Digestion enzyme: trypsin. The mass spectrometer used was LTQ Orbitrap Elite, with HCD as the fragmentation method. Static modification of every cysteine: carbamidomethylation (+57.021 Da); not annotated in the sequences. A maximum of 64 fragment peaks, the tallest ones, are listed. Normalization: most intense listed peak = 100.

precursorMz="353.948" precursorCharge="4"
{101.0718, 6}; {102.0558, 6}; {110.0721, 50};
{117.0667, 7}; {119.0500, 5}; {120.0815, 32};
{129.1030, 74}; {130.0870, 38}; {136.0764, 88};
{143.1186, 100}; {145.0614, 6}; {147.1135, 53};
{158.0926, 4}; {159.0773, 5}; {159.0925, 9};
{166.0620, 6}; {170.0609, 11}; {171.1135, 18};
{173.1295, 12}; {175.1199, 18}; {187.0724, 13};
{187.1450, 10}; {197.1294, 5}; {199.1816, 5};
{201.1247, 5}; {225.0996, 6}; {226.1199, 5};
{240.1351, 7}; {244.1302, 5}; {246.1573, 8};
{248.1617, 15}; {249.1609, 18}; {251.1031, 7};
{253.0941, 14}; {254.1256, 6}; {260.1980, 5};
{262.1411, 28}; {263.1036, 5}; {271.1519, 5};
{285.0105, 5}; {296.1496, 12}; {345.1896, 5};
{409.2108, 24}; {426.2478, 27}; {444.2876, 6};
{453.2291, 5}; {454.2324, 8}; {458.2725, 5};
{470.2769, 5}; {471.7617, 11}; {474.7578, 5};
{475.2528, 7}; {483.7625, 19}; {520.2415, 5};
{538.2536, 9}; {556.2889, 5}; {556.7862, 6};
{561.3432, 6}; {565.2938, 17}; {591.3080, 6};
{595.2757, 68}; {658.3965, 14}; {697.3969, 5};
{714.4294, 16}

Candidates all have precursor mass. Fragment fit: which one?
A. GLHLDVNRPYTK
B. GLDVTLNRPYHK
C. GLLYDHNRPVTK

C (GLLYDHNRPVTK). A count of matched b and y ions gives 3 for A, 4 for B and 8 for C.

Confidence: firm, 99%
Explained peaks:
a2	143.1186
immonium Y	136.0764
y1-H2O	129.1030
y1	147.1135
immonium H	110.0721
y1-NH3	130.0870
y7^2	426.2478
y8^2	483.7625
b2	171.1135
y9^2	565.2938
y6	714.4294
y2	248.1617
internal-DH	253.0941
internal-VT-CO	173.1295
y8-NH3^2	475.2528
internal-DH-CO	225.0996
y9-NH3^2	556.7862
y4	444.2876
internal-VT	201.1247
internal-PV	197.1294
y8-H2O^2	474.7578
y9-H2O^2	556.2889
internal-NR	271.1519
y6-NH3	697.3969